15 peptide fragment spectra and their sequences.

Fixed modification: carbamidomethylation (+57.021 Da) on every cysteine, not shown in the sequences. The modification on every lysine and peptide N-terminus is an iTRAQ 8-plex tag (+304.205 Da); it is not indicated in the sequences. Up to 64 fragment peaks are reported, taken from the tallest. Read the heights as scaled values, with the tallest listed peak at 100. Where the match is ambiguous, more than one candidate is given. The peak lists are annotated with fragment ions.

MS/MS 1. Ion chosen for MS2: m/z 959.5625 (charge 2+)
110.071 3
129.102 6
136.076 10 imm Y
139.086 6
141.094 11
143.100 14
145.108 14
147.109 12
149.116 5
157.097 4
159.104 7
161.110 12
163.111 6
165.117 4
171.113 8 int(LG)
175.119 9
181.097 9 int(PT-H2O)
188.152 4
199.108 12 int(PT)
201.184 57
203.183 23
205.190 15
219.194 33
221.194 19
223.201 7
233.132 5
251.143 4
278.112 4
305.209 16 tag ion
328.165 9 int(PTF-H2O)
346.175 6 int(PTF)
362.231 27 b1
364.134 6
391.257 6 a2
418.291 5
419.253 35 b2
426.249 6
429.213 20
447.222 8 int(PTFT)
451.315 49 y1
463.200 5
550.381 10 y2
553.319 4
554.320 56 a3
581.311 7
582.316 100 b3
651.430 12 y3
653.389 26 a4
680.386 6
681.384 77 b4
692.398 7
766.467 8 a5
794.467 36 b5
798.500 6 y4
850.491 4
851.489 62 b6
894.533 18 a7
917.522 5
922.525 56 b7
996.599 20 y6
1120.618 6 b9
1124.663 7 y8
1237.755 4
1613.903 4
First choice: GGYVLGAPTFTVK (secure)
PTMs: only the fixed ones
Elemental formula: C76[13C]14H144N20[15N]2O23
Calculated mass: 1917.1185 Da
From protein: Ornithine cyclodeaminase (PTTT1_LOCUS48547, A0A8J9X9H9)
Protein's organism: Phaeodactylum tricornutum

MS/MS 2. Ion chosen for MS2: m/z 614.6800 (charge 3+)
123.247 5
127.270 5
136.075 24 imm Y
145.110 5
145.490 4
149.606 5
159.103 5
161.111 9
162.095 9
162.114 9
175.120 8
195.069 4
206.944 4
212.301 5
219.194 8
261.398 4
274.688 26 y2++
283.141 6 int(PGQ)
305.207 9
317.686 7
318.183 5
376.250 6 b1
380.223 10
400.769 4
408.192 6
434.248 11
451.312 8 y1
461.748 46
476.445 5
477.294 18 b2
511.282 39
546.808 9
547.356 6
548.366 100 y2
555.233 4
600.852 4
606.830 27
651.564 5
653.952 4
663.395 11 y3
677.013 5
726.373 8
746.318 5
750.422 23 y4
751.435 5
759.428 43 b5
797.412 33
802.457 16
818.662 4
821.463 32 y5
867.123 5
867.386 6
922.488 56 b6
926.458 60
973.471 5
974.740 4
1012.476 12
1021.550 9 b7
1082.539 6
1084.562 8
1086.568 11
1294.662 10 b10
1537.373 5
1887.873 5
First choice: ATPGQYVASDPK (secure)
PTMs: only the fixed ones
Elemental formula: C68[13C]14H132N20[15N]2O25
Calculated mass: 1841.0144 Da
From protein: Cleavage/polyadenylation specificity factor A subunit N-terminal domain-containing protein (PTTT1_LOCUS1815, A0A8J9X0R6)
Protein's organism: Phaeodactylum tricornutum

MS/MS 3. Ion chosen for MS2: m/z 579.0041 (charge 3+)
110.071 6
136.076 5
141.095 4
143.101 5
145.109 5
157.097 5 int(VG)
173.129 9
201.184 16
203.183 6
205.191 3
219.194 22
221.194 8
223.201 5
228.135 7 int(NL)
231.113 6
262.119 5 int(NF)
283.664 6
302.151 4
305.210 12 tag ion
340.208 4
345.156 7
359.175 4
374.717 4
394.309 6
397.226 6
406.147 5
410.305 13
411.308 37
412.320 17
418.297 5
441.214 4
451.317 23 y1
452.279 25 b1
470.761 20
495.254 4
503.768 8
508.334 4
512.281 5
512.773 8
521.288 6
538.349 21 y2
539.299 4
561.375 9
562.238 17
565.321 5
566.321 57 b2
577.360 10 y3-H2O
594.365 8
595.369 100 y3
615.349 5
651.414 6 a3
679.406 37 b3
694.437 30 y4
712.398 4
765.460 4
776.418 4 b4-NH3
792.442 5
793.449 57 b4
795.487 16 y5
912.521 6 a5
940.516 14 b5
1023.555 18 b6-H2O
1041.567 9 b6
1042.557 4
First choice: FNLNFTVGSK (secure)
PTMs: only the fixed ones
Elemental formula: C66[13C]14H127N19[15N]2O21
Calculated mass: 1733.9926 Da
From protein: Uncharacterized protein (PTTT1_LOCUS51344, A0A8J9X9Z6)
Protein's organism: Phaeodactylum tricornutum

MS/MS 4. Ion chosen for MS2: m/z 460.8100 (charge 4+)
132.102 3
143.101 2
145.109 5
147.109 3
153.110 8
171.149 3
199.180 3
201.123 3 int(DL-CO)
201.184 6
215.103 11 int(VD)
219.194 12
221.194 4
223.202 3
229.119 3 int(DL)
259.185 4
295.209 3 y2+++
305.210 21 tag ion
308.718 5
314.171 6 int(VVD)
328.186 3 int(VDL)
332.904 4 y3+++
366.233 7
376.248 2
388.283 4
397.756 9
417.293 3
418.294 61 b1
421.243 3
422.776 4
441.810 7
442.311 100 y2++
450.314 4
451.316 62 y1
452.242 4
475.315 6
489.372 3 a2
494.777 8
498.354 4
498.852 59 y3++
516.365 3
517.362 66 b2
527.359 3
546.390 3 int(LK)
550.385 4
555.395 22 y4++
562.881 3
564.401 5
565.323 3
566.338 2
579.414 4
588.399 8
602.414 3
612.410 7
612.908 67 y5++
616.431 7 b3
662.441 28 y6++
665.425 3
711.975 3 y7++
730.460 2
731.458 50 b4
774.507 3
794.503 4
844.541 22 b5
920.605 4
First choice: LVVDLLKK (probable)
PTMs: only the fixed ones
Elemental formula: C65[13C]21H154N19[15N]3O20
Calculated mass: 1839.2325 Da
From protein: Uncharacterized protein (PTTT1_LOCUS32869, A0A8J9TRA0)
Protein's organism: Phaeodactylum tricornutum

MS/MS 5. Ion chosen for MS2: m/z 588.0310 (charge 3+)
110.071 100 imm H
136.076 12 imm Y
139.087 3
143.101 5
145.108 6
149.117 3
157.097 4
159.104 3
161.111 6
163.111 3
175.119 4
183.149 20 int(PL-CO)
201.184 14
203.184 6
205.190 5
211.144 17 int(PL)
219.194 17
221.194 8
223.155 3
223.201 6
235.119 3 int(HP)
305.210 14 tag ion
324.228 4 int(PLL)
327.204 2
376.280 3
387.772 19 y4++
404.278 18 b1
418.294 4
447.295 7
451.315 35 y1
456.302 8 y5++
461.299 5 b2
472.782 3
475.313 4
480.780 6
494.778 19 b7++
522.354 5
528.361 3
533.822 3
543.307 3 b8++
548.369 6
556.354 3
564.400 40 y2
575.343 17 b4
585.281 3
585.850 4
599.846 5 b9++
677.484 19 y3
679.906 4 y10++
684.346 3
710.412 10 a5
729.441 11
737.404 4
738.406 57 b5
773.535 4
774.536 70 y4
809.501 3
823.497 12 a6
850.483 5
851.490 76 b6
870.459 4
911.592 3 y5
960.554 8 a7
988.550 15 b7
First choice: VGGGYLHPLLK (secure)
PTMs: only the fixed ones
Elemental formula: C69[13C]14H136N20[15N]2O19
Calculated mass: 1761.0762 Da
From protein: phenylalanine--tRNA ligase (PTTT1_LOCUS27615, A0A8J9S8V4)
Protein's organism: Phaeodactylum tricornutum

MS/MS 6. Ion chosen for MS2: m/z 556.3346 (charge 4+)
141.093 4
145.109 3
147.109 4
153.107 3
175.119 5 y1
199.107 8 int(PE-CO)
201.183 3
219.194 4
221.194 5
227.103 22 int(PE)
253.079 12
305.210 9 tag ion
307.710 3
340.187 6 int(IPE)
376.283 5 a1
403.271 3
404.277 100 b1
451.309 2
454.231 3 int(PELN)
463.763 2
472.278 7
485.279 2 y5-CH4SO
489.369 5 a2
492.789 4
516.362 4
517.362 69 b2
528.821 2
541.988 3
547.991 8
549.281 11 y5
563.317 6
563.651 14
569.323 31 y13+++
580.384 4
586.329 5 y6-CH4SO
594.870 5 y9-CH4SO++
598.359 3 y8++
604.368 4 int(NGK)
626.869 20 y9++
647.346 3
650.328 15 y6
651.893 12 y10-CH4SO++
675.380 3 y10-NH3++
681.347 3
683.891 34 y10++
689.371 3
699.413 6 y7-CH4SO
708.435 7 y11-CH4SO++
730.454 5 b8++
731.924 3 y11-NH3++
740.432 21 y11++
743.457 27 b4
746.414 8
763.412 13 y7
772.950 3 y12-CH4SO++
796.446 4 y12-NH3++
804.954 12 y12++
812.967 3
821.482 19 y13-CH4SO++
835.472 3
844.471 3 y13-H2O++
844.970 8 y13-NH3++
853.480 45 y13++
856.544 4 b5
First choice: VIPELNGKLTGM(+15.99)AVR (secure)
PTMs: oxidation on M12
Elemental formula: C84[13C]14H172N26[15N]2O27S
Calculated mass: 2221.3078 Da
From protein: Glyceraldehyde-3-phosphate dehydrogenase (GapC2, Q9M7R3)
Protein's organism: Phaeodactylum tricornutum

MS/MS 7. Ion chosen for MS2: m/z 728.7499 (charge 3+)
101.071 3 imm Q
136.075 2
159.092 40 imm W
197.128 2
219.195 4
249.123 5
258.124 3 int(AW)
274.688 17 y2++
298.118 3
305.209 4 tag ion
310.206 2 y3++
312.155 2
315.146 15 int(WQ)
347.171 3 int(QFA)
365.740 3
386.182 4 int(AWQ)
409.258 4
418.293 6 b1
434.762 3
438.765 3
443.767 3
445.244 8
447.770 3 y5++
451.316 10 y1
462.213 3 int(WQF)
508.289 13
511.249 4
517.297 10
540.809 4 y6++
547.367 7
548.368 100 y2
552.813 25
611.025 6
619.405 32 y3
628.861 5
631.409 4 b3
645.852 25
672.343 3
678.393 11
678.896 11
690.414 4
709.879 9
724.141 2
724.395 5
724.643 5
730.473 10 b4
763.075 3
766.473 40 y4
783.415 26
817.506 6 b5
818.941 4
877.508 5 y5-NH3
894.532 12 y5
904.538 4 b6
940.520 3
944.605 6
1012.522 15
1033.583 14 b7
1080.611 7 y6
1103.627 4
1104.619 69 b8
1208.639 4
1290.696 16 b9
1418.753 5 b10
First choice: IVNVSSEAWQFAPK (secure)
PTMs: only the fixed ones
Elemental formula: C87[13C]14H158N24[15N]2O27
Calculated mass: 2183.2200 Da
From protein: Uncharacterized protein (PTTT1_LOCUS44806, A0A8J9TWB4)
Protein's organism: Phaeodactylum tricornutum

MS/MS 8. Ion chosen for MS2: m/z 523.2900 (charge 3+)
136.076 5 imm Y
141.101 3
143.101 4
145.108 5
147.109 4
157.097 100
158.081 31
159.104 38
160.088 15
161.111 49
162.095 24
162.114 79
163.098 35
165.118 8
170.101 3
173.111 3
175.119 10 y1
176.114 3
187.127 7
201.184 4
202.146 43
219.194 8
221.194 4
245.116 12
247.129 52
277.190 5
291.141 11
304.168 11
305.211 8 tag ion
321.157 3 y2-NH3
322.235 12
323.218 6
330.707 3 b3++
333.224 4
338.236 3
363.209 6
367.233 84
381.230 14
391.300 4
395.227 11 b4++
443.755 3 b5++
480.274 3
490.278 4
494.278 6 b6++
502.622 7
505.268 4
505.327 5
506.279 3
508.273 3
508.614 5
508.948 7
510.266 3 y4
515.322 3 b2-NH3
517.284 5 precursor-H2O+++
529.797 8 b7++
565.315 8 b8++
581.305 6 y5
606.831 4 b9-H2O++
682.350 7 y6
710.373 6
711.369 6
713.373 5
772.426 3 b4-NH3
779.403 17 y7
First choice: RAQEPTAATYR (probable)
PTMs: only the fixed ones
Elemental formula: C60[13C]7H110N21[15N]O21
Calculated mass: 1566.8421 Da
From protein: Alpha/beta hydrolase fold-3 domain-containing protein (PTTT1_LOCUS43528, A0A8J9X5X4)
Protein's organism: Phaeodactylum tricornutum

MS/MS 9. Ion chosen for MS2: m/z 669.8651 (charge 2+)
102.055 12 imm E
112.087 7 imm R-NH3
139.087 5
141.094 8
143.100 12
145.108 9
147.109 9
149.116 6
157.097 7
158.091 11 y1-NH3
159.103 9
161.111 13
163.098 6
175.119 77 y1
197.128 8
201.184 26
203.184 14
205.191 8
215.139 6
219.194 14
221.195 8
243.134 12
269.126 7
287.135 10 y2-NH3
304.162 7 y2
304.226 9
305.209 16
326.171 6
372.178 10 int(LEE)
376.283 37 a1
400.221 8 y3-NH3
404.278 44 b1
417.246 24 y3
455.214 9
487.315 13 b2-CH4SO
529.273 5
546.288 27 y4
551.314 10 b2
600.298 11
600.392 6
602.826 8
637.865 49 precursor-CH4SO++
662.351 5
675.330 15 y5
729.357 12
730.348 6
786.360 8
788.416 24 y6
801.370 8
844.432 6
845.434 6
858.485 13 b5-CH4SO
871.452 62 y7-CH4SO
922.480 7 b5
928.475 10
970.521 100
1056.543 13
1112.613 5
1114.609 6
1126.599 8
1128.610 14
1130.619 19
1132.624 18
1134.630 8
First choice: VM(+15.99)LEELER (secure)
PTMs: oxidation on M2
Elemental formula: C50[13C]7H99N14[15N]O19S
Calculated mass: 1337.7168 Da
From protein: Uncharacterized protein (PTTT1_LOCUS12021, A0A8J9T1N3)
Protein's organism: Phaeodactylum tricornutum

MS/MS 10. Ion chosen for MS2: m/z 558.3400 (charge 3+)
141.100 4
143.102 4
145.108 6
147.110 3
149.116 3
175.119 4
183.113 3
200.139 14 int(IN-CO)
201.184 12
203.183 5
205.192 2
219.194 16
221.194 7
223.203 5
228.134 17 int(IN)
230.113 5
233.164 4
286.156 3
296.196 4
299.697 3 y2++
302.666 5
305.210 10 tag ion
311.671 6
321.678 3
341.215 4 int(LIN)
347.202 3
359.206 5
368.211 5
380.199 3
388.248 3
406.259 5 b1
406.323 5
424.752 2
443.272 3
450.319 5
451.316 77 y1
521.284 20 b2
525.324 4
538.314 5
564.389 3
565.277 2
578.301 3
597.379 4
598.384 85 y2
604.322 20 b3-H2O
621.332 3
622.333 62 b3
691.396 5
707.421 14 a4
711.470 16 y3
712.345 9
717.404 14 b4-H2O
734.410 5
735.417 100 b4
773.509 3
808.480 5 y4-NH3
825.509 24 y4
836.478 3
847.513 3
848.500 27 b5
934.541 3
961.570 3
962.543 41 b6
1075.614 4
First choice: TDTLINLFK (secure)
PTMs: only the fixed ones
Elemental formula: C63[13C]14H129N17[15N]2O21
Calculated mass: 1672.0021 Da
From protein: Uncharacterized protein (PTTT1_LOCUS37268, A0A8J9TT28)
Protein's organism: Phaeodactylum tricornutum

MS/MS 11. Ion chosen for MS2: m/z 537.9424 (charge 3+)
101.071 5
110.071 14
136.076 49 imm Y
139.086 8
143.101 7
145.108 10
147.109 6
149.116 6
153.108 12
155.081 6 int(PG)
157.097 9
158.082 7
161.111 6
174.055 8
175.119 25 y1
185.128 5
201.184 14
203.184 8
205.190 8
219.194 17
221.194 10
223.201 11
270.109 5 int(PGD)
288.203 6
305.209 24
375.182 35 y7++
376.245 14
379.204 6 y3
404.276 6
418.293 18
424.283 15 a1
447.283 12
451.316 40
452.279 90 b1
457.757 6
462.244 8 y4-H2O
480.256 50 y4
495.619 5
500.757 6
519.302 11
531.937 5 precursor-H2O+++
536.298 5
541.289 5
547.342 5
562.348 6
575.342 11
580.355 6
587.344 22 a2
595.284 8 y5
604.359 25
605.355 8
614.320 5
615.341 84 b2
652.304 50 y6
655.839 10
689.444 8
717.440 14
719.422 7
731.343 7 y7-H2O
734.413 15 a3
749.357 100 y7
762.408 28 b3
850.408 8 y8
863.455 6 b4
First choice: FYFTPGDTGFR (secure)
PTMs: only the fixed ones
Elemental formula: C70[13C]7H106N17[15N]O20
Calculated mass: 1610.8036 Da
From protein: CN hydrolase domain-containing protein (PTTT1_LOCUS50017, A0A8J9SIR9)
Protein's organism: Phaeodactylum tricornutum

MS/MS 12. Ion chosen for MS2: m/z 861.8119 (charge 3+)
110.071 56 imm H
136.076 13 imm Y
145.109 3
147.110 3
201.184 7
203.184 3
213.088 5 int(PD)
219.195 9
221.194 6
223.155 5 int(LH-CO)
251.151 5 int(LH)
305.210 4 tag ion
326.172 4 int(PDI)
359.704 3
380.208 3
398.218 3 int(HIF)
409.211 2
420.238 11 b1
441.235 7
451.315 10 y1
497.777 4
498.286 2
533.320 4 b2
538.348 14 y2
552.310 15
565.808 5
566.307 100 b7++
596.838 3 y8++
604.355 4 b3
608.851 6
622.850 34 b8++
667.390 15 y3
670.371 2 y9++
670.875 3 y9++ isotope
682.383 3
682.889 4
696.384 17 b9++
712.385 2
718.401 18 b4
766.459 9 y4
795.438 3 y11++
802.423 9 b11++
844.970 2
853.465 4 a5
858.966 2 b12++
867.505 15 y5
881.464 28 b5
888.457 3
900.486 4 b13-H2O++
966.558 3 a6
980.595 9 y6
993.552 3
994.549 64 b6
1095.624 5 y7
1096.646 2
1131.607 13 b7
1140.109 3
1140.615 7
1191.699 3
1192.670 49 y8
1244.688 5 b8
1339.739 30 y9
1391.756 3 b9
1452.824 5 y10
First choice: DIANYLHIFPDITVESK (secure)
PTMs: only the fixed ones
Elemental formula: C105[13C]14H187N27[15N]2O34
Calculated mass: 2582.4206 Da
From protein: J domain-containing protein (PHATRDRAFT_27039, B7FXR6)
Protein's organism: Phaeodactylum tricornutum

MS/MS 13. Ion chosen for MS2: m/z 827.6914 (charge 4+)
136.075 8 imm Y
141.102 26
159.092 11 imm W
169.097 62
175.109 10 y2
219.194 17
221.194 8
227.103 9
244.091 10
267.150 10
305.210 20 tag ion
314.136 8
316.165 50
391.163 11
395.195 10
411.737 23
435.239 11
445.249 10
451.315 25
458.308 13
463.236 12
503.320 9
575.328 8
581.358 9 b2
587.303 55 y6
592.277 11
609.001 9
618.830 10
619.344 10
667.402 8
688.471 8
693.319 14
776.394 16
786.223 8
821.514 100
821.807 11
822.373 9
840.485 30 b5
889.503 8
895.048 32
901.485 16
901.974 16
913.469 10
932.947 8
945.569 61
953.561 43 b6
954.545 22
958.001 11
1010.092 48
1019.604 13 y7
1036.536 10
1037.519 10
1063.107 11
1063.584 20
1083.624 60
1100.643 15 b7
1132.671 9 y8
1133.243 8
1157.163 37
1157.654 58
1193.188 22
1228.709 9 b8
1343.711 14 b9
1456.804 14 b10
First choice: YLSTALFQDLWDEM(+15.99)AALKPESVGV (probable)
PTMs: oxidation on M14
Elemental formula: C137[13C]14H235N33[15N]2O45S
Calculated mass: 3306.7307 Da
From protein: Cysteine synthase (CysK, B7S487)
Protein's organism: Phaeodactylum tricornutum

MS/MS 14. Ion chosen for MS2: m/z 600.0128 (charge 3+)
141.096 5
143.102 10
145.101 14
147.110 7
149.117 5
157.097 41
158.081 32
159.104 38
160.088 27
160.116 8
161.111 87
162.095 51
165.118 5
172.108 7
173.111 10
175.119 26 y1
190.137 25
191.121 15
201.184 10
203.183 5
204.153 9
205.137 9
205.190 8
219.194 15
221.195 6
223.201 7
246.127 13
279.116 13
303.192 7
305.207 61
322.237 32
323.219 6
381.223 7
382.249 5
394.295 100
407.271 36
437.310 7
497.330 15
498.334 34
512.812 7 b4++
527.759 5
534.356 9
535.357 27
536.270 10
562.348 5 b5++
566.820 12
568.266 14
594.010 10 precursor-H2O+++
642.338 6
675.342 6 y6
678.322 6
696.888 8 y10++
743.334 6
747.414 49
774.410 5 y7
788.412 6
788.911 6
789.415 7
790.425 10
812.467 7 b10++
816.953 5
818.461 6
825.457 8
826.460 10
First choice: TGKEVSVQADR (probable)
PTMs: only the fixed ones
Elemental formula: C62[13C]14H132N22[15N]2O25
Calculated mass: 1797.0206 Da
From protein: Uncharacterized protein (PTTT1_LOCUS47237, A0A8J9TLQ0)
Protein's organism: Phaeodactylum tricornutum

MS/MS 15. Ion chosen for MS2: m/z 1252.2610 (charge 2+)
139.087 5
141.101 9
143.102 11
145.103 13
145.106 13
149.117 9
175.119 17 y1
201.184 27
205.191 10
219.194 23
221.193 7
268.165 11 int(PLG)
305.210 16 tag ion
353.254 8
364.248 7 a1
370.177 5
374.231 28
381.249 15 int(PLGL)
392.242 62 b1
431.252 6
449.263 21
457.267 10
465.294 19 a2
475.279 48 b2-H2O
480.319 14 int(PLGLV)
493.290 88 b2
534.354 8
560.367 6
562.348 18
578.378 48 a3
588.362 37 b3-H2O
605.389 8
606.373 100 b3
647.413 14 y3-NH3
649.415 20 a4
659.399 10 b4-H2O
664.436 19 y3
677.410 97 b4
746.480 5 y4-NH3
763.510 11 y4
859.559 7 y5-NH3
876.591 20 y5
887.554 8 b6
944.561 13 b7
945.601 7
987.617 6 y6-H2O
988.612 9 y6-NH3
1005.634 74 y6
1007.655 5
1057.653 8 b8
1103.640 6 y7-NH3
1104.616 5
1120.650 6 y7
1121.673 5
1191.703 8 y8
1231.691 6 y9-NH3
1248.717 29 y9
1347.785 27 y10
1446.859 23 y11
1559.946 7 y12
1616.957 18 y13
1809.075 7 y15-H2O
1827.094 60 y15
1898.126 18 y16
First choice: STLAPLGLVVGADELVGKR (secure)
PTMs: only the fixed ones
Elemental formula: C98[13C]14H195N29[15N]2O32
Calculated mass: 2502.4995 Da
From protein: Calcineurin-like phosphoesterase domain-containing protein (PHATRDRAFT_48680, B7G833)
Protein's organism: Phaeodactylum tricornutum

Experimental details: Biological source: Phaeodactylum tricornutum. The diatom Phaeodactylum tricornutum was grown under varying iron levels over a diel cycle, or under short-term nitrogen changes with different nitrogen sources. The proteome and phosphoproteome were profiled with iTRAQ labelling to find phosphorylation changes tied to nutrient status. The peptides come from proteins digested with trypsin. The spectra were recorded on LTQ Orbitrap Velos.